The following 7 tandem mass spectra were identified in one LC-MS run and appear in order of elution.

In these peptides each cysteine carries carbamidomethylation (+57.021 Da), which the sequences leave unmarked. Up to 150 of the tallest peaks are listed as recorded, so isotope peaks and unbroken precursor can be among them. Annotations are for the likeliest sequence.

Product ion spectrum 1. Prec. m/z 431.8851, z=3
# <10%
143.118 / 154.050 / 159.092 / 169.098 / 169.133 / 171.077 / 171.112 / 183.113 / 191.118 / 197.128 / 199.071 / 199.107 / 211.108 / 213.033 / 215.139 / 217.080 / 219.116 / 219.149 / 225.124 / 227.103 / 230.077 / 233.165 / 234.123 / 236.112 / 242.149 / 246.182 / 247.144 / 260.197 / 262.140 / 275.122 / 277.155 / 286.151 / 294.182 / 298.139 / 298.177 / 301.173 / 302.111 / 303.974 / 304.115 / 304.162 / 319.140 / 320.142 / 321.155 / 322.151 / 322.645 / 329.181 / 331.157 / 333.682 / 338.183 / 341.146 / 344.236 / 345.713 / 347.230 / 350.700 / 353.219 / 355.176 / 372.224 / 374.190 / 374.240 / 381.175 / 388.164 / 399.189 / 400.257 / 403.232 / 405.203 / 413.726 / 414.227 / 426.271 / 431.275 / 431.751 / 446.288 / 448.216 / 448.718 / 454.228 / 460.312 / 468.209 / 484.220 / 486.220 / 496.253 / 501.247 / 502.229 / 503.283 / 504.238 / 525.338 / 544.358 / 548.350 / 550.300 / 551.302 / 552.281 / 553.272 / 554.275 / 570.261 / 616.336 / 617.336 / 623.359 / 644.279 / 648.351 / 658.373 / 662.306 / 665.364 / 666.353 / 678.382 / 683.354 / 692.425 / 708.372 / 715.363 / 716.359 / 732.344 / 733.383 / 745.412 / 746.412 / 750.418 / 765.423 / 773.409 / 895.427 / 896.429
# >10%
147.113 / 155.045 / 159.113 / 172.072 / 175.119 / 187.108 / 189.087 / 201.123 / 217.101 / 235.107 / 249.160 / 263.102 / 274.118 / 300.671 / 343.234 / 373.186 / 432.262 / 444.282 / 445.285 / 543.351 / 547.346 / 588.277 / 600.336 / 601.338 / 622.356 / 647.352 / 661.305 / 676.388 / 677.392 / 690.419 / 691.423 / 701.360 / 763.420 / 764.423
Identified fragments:
147.113,y1 +K
262.140,y2 +D
496.253,y4 +PH
553.272,y5 +G
666.353,y6 +L
333.682,y6 2+
895.427,y9 +GGD
448.216,y9 2+
211.108,b2-H2O
201.123,a2
448.718,y9 2+ isotope
554.275,y5 isotope
896.429,y9 isotope
Suggested sequence: EVGIGGDLGPHDK
Conf.: 85%
Modifications: none; Precursor mass error: -2.0 ppm
Apparently also in the isolation window: VSESLSLK (2+), giving b2 187.108, y2 260.197, y3 347.230, y4 460.312, y5 547.346, y6 676.388, y7 763.420

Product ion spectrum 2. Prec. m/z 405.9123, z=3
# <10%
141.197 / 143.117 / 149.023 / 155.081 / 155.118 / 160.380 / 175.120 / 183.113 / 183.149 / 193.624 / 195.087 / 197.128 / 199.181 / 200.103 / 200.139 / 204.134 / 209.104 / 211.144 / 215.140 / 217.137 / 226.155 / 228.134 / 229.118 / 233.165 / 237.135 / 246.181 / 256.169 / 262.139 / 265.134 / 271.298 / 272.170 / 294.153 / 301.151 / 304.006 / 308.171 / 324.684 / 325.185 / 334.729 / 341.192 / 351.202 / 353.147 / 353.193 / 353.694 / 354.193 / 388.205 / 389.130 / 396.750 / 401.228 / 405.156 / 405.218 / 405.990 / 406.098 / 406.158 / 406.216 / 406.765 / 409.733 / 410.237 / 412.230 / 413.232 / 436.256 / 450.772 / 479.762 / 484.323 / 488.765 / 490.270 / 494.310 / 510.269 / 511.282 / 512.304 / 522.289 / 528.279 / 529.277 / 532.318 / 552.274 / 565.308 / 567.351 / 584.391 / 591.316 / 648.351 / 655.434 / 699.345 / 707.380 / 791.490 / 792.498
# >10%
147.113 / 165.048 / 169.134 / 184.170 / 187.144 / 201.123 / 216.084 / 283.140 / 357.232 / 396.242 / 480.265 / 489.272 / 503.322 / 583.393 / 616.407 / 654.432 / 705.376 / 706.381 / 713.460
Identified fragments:
175.120,y1 +R
272.170,y2 +P
484.323,y4 +VL
583.393,y5 +V
654.432,y6 +A
791.490,y7 +H
396.242,y7 2+
494.310,y9 2+ +PV
229.118,b2 +VE
308.171,b6-H2O 2+
512.304,b10-H2O 2+
201.123,a2
655.434,y6 isotope
792.498,y7 isotope
Suggested sequence: VEPVHAVVLPR
Conf.: 90%
Modifications: none; Precursor mass error: +1.3 ppm

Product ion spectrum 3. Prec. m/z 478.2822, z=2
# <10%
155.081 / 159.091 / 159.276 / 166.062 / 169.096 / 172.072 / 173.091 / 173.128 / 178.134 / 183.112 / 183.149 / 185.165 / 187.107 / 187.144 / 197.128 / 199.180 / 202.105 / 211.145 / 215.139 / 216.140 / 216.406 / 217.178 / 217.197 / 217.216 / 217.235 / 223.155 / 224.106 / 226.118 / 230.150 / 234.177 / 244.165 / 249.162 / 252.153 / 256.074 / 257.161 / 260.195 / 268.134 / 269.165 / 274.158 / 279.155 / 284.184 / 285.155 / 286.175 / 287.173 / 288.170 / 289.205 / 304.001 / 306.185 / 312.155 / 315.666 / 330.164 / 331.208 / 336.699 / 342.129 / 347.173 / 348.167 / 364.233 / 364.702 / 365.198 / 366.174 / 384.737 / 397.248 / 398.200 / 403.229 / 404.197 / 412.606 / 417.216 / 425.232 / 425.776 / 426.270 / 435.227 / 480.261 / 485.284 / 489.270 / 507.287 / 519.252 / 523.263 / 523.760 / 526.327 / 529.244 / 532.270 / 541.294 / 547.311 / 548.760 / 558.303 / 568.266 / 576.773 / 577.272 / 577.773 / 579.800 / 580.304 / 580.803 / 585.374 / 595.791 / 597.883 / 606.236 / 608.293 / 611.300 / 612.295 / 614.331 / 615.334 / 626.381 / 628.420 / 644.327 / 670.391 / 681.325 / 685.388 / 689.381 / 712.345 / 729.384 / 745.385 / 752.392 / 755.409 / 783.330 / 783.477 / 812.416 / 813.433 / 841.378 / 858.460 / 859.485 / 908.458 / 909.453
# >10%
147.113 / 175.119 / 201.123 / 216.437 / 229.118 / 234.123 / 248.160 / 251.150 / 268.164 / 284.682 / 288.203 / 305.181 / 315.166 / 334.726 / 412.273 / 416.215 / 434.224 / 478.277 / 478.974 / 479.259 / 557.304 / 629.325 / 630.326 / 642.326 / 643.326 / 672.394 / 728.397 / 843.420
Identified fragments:
175.119,y1 +R
331.208,y3 +GV
557.304,y5 +PE
279.155,y5 2+
670.391,y6 +L
783.477,y7 +L
173.091,b2 +AT
286.175,b3 +L
257.161,y2-NH3
155.081,b2-H2O
268.164,b3-H2O
269.165,b3-H2O isotope
558.303,y5 isotope
Suggested sequence: ATLLPEGVR
Conf.: 90%
Modifications: none; Precursor mass error: +0.0 ppm
Apparently also in the isolation window: LDVPEDLR (2+), giving b2 229.118, y2 288.203, y3 403.229, y4 532.270, y5 629.325, y6 728.397, y7 843.420

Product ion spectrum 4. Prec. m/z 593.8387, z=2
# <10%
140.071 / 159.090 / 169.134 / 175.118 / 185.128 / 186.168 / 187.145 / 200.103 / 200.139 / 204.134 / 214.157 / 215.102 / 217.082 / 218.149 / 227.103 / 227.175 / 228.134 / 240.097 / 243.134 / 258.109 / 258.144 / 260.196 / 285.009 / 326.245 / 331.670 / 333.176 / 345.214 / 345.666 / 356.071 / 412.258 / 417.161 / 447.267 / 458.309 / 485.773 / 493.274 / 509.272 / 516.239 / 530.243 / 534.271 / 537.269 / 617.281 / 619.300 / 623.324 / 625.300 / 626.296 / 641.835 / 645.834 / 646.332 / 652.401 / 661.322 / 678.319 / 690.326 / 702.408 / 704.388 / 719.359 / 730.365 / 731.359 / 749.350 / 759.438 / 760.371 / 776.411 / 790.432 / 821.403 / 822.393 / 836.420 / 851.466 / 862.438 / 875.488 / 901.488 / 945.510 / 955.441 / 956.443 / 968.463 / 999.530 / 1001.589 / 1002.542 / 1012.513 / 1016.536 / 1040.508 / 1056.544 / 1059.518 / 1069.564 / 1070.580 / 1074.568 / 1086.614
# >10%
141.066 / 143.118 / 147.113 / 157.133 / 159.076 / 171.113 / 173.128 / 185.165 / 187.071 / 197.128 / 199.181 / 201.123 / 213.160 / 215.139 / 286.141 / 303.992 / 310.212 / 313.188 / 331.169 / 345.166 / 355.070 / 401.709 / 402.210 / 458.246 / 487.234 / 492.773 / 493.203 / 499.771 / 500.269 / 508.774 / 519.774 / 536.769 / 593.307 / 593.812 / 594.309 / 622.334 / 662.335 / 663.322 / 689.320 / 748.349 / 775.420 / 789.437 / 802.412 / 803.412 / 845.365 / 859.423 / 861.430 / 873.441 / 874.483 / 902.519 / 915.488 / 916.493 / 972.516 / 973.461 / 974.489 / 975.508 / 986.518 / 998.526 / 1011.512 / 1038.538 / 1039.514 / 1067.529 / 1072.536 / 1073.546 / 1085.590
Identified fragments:
147.113,y1 +K
204.134,y2 +G
333.176,y3 +E
662.335,y6 +SEL
775.420,y7 +I
874.483,y8 +V
1002.542,y9 +Q
185.128,b2 +LA
313.188,b3 +Q
412.258,b4 +V
492.773,y9-H2O 2+
157.133,a2
493.274,y9-H2O 2+ isotope
875.488,y8 isotope
Suggested sequence: LAQVISELEGK
Conf.: 90%
Modifications: none; Precursor mass error: +2.0 ppm

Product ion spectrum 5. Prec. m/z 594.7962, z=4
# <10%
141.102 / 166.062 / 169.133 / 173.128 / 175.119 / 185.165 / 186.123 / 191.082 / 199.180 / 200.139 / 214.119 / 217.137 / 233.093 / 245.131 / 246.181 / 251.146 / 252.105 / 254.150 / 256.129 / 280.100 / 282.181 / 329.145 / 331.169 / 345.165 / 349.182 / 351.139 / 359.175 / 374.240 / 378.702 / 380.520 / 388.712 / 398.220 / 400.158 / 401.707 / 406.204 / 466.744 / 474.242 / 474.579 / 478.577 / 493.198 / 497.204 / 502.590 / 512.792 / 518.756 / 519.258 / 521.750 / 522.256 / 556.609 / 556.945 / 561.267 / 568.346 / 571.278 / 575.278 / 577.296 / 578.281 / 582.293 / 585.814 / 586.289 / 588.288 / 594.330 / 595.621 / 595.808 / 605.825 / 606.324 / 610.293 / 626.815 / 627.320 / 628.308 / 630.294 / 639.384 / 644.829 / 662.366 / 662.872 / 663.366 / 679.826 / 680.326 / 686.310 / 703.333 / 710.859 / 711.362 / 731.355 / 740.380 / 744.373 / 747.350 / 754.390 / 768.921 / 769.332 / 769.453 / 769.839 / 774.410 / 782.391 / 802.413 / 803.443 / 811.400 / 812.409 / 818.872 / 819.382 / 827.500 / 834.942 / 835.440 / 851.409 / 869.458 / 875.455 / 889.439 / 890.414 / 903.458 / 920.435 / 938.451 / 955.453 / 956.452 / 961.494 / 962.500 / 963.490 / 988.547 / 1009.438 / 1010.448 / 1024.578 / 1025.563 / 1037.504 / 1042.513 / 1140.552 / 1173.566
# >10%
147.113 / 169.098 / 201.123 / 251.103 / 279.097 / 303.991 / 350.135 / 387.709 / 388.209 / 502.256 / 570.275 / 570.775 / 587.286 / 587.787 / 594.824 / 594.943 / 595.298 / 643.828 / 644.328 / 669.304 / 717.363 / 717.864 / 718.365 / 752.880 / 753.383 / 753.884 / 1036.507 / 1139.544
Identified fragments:
175.119,y1 +R
349.182,y3 +SS
577.296,y5 +LD
811.400,y7 +PH
406.204,y7 2+
955.453,y9 +GS
521.750,y10 2+ +S
1139.544,y11 +P
570.275,y11 2+
380.520,y11 3+
626.815,y12 2+ +L
710.859,y14 2+ +PA
474.242,y14 3+
669.304,b6
782.391,b7 +L
956.452,b9 +SS
711.362,b14 2+
331.169,y3-H2O
561.267,y11-H2O 2+
851.409,b8-H2O
938.451,b9-H2O
754.390,a7
474.579,y14 3+ isotope
522.256,y10 2+ isotope
570.775,y11 2+ isotope
571.278,y11 2+ 2nd isotope
627.320,y12 2+ isotope
812.409,y7 isotope
1140.552,y11 isotope
Suggested sequence: AHSLMELSSPALPSGSPHLDSSR
Conf.: 90%
Modifications: none; Precursor mass error: +0.7 ppm
Apparently also in the isolation window: DYAFIHFDERDGAVK (3+), giving y1 147.113, y2 246.181, b2 279.097, b3 350.135, y4 374.240, b4 497.204, b6 747.350, y7 774.410, y8 889.439, b8 1009.438, y9 1036.507, y10 1173.566

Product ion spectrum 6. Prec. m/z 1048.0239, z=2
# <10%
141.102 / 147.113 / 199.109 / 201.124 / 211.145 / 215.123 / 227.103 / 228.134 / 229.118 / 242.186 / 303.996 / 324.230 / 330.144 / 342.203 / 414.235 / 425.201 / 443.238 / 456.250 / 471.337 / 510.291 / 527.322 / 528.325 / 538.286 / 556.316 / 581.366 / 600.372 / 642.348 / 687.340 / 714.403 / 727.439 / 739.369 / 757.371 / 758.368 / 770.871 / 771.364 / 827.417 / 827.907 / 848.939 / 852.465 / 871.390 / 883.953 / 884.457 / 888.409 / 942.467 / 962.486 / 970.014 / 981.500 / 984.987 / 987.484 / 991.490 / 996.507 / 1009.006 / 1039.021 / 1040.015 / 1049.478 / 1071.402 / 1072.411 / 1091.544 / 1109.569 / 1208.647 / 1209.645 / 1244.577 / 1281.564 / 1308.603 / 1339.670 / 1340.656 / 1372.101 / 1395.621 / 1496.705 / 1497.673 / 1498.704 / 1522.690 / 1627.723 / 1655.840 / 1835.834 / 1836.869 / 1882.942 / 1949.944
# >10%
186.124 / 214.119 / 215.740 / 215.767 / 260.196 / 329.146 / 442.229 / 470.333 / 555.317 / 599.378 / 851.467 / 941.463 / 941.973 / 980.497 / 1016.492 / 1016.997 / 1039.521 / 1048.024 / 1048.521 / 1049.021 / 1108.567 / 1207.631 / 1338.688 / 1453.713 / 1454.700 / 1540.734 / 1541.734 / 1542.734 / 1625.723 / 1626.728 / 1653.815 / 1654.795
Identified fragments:
147.113,y1 +K
260.196,y2 +L
470.333,y4 +PI
599.378,y5 +E
714.403,y6 +D
851.467,y7 +H
980.497,y8 +E
1108.567,y9 +Q
1207.631,y10 +V
1338.688,y11 +M
1453.713,y12 +D
1540.734,y13 +S
770.871,y13 2+
1653.815,y14 +L
827.417,y14 2+
883.953,y15 2+ +L
941.463,y16 2+ +D
214.119,b2 +NV
329.146,b3 +D
442.229,b4 +L
555.317,b5 +L
642.348,b6 +S
757.371,b7 +D
888.409,b8 +M
987.484,b9 +V
1244.577,b11 +QE
1625.723,b14 +HDE
1835.834,b16 +PI
242.186,y2-H2O
581.366,y5-H2O
962.486,y8-H2O
1091.544,y9-NH3
425.201,b4-NH3
538.286,b5-NH3
739.369,b7-H2O
871.390,b8-NH3
186.124,a2
414.235,a4
527.322,a5
1039.021,p-H2O 2+
1048.024,p 2+
199.109,int(EP-CO)
201.124,int(LS)
211.145,int(PI)
227.103,int(EP)
228.134,int(VQ)
229.118,int(DL)
324.230,int(PIL)
342.203,int(DLL)
215.123,b2 isotope
471.337,y4 isotope
528.325,a5 isotope
556.316,b5 isotope
758.368,b7 isotope
852.465,y7 isotope
884.457,y15 2+ isotope
941.973,y16 2+ isotope
942.467,y16 2+ 2nd isotope
981.500,y8 isotope
1039.521,p-H2O 2+ isotope
1040.015,p-H2O 2+ 2nd isotope
1048.521,p 2+ isotope
1049.021,p 2+ 2nd isotope
1109.569,y9 isotope
1541.734,y13 isotope
1542.734,y13 2nd isotope
1626.728,b14 isotope
1627.723,b14 2nd isotope
Suggested sequence: NVDLLSDMVQEHDEPILK
Conf.: 99%
Modifications: none; Precursor mass error: +1.4 ppm

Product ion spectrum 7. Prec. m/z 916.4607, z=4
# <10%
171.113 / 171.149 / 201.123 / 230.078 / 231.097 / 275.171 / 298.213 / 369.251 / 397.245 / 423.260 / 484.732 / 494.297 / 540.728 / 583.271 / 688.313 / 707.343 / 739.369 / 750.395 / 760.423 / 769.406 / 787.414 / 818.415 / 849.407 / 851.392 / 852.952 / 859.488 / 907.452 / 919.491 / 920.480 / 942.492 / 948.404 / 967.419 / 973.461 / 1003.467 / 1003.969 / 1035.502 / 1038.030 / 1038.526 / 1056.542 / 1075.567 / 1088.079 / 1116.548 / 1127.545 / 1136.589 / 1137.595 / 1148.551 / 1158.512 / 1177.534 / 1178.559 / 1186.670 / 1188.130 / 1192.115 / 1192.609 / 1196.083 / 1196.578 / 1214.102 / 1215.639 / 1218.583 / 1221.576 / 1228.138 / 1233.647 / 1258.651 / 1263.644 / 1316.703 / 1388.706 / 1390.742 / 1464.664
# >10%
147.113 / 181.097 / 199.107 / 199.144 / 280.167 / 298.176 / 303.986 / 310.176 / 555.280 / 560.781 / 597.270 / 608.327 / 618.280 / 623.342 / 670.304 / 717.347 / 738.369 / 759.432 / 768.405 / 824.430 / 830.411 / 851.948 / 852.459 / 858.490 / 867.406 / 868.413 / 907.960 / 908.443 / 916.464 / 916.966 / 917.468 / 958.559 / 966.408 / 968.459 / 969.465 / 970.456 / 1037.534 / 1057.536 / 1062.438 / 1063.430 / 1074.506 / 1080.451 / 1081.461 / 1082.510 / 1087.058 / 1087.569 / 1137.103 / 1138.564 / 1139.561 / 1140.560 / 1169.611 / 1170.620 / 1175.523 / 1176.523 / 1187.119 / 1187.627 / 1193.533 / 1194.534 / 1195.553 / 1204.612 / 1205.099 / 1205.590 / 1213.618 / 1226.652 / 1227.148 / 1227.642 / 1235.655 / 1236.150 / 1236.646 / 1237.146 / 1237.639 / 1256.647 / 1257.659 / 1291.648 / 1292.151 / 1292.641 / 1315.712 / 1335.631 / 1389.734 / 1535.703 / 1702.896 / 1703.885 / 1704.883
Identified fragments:
147.113,y1 +K
310.176,y2 +Y
423.260,y3 +I
494.297,y4 +A
623.342,y5 +E
738.369,y6 +D
867.406,y7 +E
968.459,y8 +T
484.732,y8 2+
1138.564,y10 +GL
1702.896,y16
851.948,y16 2+
920.480,y17 2+ +H
1037.534,y19 2+ +FS
1087.058,y20 2+ +V
1136.589,y21 2+ +V
1187.119,y22 2+ +T
1235.655,y23 2+ +P
688.313,b6
966.408,b8 +YD
1080.451,b9 +N
540.728,b9 2+
1193.533,b10 +I
597.270,b10 2+
1291.648,b24 2+
849.407,y7-H2O
560.781,y10-H2O 2+
1226.652,y23-H2O 2+
555.280,b5-H2O
670.304,b6-H2O
948.404,b8-H2O
1062.438,b9-H2O
1063.430,b9-NH3
1175.523,b10-H2O
1176.523,b10-NH3
916.464,p 4+
171.113,int(IG)
171.149,int(VV-CO)
181.097,int(PT-H2O)
199.107,int(PT)
199.144,int(VV)
201.123,int(TV)
230.078,int(DN)
231.097,int(TE)
280.167,int(PTV-H2O)
298.176,int(PTV)
397.245,int(PTVV)
739.369,y6 isotope
868.413,y7 isotope
967.419,b8 isotope
969.465,y8 isotope
1038.030,y19 2+ isotope
1038.526,y19 2+ 2nd isotope
1081.461,b9 isotope
1087.569,y20 2+ isotope
1088.079,y20 2+ 2nd isotope
1139.561,y10 isotope
1140.560,y10 2nd isotope
1177.534,b10-NH3 isotope
1187.627,y22 2+ isotope
1188.130,y22 2+ 2nd isotope
1194.534,b10 isotope
1227.148,y23-H2O 2+ isotope
1227.642,y23-H2O 2+ 2nd isotope
1228.138,y23-H2O 2+ 3rd isotope
1236.150,y23 2+ isotope
1236.646,y23 2+ 2nd isotope
1237.146,y23 2+ 3rd isotope
1292.151,b24 2+ isotope
1703.885,y16 isotope
1704.883,y16 2nd isotope
Suggested sequence: EDSKLDYDNIPTVVFSHPPIGTVGLTEDEAIYK
Conf.: 99%
Modifications: none; Precursor mass error: +2.7 ppm

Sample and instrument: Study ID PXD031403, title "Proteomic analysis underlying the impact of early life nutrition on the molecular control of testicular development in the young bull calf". Species of origin: Bos taurus. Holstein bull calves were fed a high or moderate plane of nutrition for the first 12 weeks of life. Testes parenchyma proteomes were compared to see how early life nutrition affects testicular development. The sample: material: testes parenchyma. Cleavage enzyme: trypsin. Fragmentation by HCD; spectra measured on Q Exactive.